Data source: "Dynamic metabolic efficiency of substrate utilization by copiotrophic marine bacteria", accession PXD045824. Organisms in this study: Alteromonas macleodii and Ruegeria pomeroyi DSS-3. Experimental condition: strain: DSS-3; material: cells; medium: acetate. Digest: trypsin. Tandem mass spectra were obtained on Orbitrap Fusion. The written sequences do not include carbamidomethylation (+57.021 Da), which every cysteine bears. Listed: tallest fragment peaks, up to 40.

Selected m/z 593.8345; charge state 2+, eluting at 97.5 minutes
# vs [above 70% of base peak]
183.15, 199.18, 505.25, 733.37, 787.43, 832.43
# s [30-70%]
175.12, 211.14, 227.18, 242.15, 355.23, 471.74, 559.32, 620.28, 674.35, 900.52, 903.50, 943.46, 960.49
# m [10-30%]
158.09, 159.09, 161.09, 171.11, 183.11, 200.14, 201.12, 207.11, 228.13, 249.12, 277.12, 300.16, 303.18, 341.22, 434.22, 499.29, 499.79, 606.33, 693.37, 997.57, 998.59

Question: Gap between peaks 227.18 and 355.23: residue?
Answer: The match is glutamine (Q): gap 128.05, residue mass 128.06.

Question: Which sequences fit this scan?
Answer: {"ILQVLDAMGAR": 0.99}

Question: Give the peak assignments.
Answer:
  158.09 y1-NH3
  175.12 y1
  199.18 a2
  200.14 QV-CO internal
  227.18 b2
  228.13 QV internal
  242.15 LQ internal
  300.16 LDA internal
  303.18 y3
  341.22 LQV internal
  355.23 b3
  434.22 y4
  471.74 y9-H2O^2
  505.25 y5
  620.28 y6
  733.37 y7
  832.43 y8
  943.46 y9-NH3
  960.49 y9
Likely co-fragmented peptide: TSPLLDALAER/2 at m/z 593.33, with y5 559.32, y6 674.35, y7 787.43, y8 900.52, y9 997.57